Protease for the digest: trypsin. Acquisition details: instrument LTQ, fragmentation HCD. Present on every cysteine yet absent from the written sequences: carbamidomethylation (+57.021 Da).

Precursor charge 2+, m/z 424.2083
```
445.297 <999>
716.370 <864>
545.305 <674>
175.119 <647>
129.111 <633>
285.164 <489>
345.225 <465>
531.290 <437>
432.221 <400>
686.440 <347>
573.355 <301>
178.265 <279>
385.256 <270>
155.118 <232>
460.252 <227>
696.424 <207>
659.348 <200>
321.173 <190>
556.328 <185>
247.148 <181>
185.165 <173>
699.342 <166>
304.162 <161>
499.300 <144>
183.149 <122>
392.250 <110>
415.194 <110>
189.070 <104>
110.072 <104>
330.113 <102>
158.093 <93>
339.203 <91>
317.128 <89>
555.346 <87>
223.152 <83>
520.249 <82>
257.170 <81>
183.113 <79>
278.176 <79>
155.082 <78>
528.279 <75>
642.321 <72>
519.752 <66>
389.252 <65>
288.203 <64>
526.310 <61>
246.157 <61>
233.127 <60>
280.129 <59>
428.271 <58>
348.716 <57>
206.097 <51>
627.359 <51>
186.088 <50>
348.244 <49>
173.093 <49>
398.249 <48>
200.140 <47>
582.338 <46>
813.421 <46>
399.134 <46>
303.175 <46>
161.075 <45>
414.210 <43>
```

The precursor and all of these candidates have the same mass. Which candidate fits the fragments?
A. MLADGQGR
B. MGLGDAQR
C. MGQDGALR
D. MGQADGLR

Selected: D, MGQADGLR. Matched b and y ion counts: 2 for A, 5 for B, 7 for C and 9 for D.

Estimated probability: 99%
Identified fragments: {"y1-17": 158.093, "a2": 161.075, "y1": 175.119, "b2": 189.070, "y2": 288.203, "b3": 317.128, "y6-18(2+)": 321.173, "y3": 345.225, "y4": 460.252, "y5": 531.290, "y6-17": 642.321, "y6": 659.348, "y7-17": 699.342, "y7": 716.370}